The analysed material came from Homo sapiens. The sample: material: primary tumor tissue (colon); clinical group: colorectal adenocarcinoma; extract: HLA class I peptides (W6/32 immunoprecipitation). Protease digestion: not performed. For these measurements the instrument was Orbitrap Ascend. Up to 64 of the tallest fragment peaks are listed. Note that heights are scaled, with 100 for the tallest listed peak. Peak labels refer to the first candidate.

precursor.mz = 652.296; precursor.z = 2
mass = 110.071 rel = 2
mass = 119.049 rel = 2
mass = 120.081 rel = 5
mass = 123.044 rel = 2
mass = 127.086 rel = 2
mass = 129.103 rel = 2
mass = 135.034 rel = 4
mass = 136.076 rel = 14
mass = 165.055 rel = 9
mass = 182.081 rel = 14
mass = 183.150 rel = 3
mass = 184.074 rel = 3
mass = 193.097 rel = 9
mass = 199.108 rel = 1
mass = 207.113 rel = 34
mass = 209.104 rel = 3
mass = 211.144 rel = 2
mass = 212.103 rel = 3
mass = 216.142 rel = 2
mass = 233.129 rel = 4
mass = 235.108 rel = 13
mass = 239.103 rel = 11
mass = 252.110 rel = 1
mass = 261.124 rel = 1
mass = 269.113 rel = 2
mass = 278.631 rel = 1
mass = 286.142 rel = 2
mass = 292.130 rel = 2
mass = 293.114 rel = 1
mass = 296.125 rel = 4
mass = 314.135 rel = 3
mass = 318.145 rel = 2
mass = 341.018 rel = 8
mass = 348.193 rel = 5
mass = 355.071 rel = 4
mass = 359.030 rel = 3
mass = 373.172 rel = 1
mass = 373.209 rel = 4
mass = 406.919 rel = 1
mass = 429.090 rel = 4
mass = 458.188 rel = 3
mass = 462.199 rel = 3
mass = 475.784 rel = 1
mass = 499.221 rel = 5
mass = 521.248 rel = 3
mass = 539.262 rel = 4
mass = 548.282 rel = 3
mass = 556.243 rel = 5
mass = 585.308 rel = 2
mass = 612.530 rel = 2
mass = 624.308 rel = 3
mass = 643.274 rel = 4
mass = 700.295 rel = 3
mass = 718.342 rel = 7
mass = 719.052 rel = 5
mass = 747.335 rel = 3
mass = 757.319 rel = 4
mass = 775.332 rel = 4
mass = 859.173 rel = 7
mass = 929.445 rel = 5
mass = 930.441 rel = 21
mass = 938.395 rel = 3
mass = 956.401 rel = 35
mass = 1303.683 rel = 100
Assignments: 182.081 = y1 | 239.103 = y2 | 499.221 = y4 | 556.243 = y5 | 643.274 = y6 | 956.401 = y9 | 235.108 = b2 | 348.193 = b3 | 938.395 = y9-H2O | 207.113 = a2 | 296.125 = internal PSE-H2O | 314.135 = internal PSE | 318.145 = internal GPY | 458.188 = internal PSESG | 120.081 = F immonium | 136.076 = Y immonium
Candidate: SFLPSESGPYGY
Conf.: firm, 99%
Could also be: none
Modifications: none
Molecular formula: C61H82N12O20
Share of listed intensity explained: 37%
Cleavages seen: 7 of 11
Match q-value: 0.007
Protein match: Transcription factor Jun (JUN, P05412)
Protein's organism: Homo sapiens
Neutral mass: 1302.577 Da
Order not fixed by the main ion series: S1-F2, P4-E6, P9-Y10